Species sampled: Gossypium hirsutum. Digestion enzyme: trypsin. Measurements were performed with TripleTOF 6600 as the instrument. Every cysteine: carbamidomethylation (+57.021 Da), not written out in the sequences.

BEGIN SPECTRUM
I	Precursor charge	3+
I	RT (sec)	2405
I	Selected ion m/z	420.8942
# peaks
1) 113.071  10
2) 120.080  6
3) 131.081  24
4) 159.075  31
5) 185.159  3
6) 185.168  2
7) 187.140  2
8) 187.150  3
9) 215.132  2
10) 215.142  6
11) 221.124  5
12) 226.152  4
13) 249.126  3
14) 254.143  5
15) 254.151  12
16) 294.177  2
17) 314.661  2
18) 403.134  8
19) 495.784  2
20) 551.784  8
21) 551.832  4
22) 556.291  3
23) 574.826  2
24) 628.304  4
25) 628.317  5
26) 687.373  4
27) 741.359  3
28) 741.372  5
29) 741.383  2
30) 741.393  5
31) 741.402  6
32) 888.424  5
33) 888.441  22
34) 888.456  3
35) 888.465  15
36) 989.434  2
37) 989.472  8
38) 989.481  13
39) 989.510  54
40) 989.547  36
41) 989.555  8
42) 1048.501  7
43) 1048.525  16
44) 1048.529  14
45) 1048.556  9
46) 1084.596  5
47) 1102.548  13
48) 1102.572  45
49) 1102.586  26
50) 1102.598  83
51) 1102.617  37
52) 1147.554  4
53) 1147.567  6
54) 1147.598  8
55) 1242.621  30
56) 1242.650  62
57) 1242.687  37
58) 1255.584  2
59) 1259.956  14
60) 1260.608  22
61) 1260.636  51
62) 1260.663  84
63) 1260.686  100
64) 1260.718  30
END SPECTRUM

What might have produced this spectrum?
{"GTLTFLTHENK": "90%"}

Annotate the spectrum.
120.080: imm(F), 131.081: y2++, 159.075: b2, 254.151: b3-H2O, 314.661: y5++, 628.304: y5, 741.393: y6, 888.456: y7, 989.510: y8, 1084.596: y9-H2O, 1102.586: y9, 1260.663: precursor

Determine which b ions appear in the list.
b2.